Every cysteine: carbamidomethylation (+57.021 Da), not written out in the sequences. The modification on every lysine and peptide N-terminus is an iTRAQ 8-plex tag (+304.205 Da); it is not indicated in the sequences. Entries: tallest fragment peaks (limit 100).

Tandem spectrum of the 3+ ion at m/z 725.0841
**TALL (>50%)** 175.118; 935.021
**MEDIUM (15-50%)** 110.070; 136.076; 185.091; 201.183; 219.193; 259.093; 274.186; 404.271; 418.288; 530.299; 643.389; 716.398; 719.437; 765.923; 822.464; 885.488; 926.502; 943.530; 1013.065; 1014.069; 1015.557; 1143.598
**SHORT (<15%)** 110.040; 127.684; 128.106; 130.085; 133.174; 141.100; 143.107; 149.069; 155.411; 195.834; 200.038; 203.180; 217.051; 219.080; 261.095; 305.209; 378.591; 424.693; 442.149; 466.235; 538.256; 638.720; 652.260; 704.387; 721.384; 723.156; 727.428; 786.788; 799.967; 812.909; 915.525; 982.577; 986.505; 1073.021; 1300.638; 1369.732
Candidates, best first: {"VIMRPSIEGSGVIAGGAVR": "90%"}
Mods: only the fixed ones
Calculated monoisotopic mass: 2172.2356 Da
Bond coverage: 8 of 18
Source protein: Small ribosomal subunit protein uS5c (rps5, A0T0J5)
Location: 110-128
What each peak is:
175.118,y1
274.186,y2
305.209,whole tag
404.271,b1
530.299,y6
643.389,y7
716.398,b11²⁺
765.923,b12²⁺
822.464,b13²⁺
885.488,y18²⁺
926.502,y11-NH3
943.530,y11
1369.732,y15

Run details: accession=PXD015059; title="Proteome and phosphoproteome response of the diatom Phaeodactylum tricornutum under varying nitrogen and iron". This one is from Phaeodactylum tricornutum. Experimental condition: material: cells. Protein digestion was performed with trypsin. The instrument in this experiment was LTQ Orbitrap Velos.